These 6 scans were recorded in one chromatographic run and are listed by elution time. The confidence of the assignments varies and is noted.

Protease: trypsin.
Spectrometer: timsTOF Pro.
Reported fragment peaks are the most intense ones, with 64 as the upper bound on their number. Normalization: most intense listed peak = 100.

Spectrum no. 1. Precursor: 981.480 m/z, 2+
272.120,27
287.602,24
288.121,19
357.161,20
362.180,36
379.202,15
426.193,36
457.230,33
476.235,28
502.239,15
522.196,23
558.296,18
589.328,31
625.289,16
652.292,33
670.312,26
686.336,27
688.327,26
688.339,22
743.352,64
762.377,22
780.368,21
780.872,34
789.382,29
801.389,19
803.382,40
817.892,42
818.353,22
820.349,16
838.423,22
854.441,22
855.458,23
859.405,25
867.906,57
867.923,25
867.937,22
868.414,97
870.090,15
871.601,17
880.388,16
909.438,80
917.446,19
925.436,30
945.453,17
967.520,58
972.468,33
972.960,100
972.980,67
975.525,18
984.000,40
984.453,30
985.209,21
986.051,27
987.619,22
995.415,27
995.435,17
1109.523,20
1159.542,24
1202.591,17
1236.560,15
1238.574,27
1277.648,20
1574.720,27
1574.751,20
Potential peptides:
1. LDVGATEGHDLQHISNQK (0.90)
Peak annotations: 272.120: internal-DVG; 589.328: y5; 686.336: b7; 743.352: b8; 780.872: y14-NH3++; 789.382: y14++; 817.892: y15++; 854.441: y7; 967.520: y8; 972.468: precursor-H2O++; 972.960: precursor-NH3++; 995.435: b10; 1202.591: y10-NH3

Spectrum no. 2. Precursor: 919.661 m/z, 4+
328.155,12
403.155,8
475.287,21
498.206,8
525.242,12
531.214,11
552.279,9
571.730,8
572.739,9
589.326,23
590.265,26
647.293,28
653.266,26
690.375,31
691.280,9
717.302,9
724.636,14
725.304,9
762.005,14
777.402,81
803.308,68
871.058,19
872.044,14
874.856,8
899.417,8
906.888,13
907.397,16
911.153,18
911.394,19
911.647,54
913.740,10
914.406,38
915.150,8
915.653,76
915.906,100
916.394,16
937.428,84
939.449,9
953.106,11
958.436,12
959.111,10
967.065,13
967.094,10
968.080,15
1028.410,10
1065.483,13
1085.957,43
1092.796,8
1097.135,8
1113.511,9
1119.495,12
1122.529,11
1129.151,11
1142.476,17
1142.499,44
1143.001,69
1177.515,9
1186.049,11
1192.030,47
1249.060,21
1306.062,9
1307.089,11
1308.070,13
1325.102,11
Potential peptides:
1. C[Carbamidomethyl]IHSSAM[Oxidation]PQNYQDSLGHEVIVNNQC[Carbamidomethyl]STNSLQK (0.99)
Peak annotations: 475.287: y4; 498.206: b4; 571.730: b10++; 589.326: y5; 590.265: y10++; 647.293: y11++; 653.266: b11++; 690.375: y6; 691.280: b18+++; 717.302: b12++; 762.005: b20+++; 777.402: y7; 803.308: b7; 871.058: b23+++; 874.856: b15++; 913.740: b24+++; 915.150: precursor-H2O++++; 937.428: y8; 958.436: y25+++; 967.094: b25+++; 1028.410: b9; 1065.483: y9; 1085.957: b19++; 1113.511: y20-NH3++; 1142.476: b10; 1142.499: b20++; 1143.001: b20++ 13C; 1186.049: y21++; 1192.030: b21++; 1249.060: b22++; 1306.062: b23++

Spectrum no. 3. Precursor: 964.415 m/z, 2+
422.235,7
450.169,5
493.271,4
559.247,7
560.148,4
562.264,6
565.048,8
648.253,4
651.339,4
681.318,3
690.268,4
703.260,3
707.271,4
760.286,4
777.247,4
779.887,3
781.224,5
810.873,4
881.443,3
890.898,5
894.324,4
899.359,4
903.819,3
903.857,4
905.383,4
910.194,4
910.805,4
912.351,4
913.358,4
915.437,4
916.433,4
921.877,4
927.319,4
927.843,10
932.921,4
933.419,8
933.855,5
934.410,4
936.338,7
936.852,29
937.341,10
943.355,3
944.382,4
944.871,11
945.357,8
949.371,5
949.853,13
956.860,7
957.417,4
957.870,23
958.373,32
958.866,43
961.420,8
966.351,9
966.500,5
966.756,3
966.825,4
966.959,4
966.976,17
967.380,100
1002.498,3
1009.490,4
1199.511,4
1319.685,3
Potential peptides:
1. M[Oxidation]C[Carbamidomethyl]GPNLAC[Carbamidomethyl]EDLSAAFQK (0.90)
Peak annotations: 422.235: y3; 493.271: y4; 651.339: y6; 810.873: y15++; 890.898: y16++

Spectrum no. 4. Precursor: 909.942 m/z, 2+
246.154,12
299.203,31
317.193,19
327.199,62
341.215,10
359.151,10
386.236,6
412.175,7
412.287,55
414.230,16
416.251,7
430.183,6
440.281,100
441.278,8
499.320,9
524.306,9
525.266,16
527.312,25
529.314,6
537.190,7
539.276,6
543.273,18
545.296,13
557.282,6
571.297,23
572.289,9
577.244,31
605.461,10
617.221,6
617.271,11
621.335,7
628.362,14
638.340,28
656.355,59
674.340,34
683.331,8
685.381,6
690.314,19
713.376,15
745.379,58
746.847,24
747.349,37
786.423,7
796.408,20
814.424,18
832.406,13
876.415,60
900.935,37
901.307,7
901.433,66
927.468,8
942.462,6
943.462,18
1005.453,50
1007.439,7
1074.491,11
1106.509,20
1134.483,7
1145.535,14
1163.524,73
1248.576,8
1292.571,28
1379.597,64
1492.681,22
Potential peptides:
1. GVGIISEGTEMAEEVAAR (0.99)
Peak annotations: 246.154: y2; 299.203: a4; 317.193: y3; 327.199: b4; 412.287: a5; 416.251: y4; 440.281: b5; 499.320: a6; 527.312: b6; 545.296: y5; 628.362: a7; 638.340: b7-H2O; 656.355: b7; 674.340: y6; 685.381: a8; 690.314: y13++; 713.376: b8; 745.379: y7; 746.847: y14++; 747.349: y14++ 13C; 786.423: a9; 796.408: b9-H2O; 814.424: b9; 876.415: y8; 900.935: precursor-H2O++; 901.433: precursor-NH3++; 943.462: b10; 1005.453: y9; 1074.491: b11; 1106.509: y10; 1145.535: b12; 1163.524: y11; 1292.571: y12; 1379.597: y13; 1492.681: y14

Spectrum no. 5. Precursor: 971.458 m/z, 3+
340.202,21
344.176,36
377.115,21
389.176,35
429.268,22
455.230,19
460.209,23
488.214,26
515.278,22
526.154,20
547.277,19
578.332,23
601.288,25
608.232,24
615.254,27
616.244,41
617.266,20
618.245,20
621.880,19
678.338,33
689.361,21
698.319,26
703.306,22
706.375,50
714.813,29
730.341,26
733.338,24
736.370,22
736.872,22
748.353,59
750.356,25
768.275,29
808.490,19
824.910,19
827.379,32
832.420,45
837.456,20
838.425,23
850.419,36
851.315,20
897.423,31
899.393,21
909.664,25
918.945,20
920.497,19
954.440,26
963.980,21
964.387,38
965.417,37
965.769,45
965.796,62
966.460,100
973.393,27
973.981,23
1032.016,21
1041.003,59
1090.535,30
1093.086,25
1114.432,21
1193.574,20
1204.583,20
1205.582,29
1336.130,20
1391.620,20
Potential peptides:
1. QNYVDLVSSLSSSLESSSQVEPGTDRK (0.60)
Peak annotations: 488.214: b4-NH3; 515.278: y9++; 733.338: b6; 832.420: b7; 897.423: y17++; 965.796: precursor-NH3+++; 1032.016: y20-H2O++; 1041.003: y20++; 1090.535: y21++; 1204.583: y23++

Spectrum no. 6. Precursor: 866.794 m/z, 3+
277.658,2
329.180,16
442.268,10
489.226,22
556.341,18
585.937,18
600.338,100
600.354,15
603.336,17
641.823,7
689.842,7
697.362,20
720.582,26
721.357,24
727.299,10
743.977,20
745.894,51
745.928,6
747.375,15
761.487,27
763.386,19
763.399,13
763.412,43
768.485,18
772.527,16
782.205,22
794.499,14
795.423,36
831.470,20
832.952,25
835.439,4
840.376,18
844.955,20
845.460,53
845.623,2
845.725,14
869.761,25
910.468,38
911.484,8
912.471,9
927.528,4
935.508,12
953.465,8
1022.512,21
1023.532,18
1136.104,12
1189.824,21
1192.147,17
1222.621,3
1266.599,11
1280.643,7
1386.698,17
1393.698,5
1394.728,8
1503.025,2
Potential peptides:
1. SQLIISPHSTTDLPVVFYPSALGR (0.90)
Peak annotations: 329.180: b3; 442.268: b4; 600.354: y6; 603.336: y11++; 697.362: b13++; 745.894: b14++; 763.412: y7; 795.423: b15++; 844.955: b16++; 910.468: y8; 1022.512: y19++; 1192.147: y22++; 1280.643: b12; 1393.698: b13